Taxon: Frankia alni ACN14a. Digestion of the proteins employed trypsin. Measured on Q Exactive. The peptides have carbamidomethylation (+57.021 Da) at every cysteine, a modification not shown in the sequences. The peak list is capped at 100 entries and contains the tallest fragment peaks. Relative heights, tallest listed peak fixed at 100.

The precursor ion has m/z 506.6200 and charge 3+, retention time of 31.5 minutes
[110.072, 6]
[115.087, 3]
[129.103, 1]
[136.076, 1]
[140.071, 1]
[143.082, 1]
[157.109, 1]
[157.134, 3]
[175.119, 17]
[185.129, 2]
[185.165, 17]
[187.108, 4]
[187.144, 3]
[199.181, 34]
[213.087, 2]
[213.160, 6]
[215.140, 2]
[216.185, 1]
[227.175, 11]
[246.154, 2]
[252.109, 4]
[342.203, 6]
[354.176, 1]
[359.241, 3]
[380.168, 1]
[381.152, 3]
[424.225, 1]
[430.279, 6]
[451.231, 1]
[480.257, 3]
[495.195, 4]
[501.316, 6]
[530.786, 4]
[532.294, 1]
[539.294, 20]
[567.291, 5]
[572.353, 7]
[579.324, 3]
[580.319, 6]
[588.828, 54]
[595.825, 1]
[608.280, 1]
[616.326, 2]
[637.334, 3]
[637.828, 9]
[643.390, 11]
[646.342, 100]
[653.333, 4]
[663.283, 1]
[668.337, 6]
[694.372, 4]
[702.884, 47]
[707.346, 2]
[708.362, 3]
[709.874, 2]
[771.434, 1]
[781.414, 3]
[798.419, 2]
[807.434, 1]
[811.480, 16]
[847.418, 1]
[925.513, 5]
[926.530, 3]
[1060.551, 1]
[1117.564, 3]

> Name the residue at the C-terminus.
Arginine (R)

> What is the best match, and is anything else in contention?
  ILDVGGRVEKFER | 99%

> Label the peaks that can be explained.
{"157.109": "y1-H2O", "175.119": "y1", "199.181": "a2", "227.175": "b2", "342.203": "b3", "451.231": "y3", "530.786": "y9-NH3^2", "539.294": "y9^2", "579.324": "y4", "580.319": "y10-NH3^2", "588.828": "y10^2", "637.334": "y11-H2O^2", "637.828": "y11-NH3^2", "646.342": "y11^2", "694.372": "y12-NH3^2", "702.884": "y12^2", "708.362": "y5", "807.434": "y6", "1060.551": "y9-NH3"}

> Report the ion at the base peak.
Ion: y11^2. m/z: 646.342. Corresponds to the last 11 residues (DVGGRVEKFER), charge 2+.

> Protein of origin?
Large ribosomal subunit protein bL31 (rpmE, Q0RD99), residues 51 to 63.

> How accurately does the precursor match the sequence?
With a calculated m/z of 506.6193, the error comes to +1.3 ppm.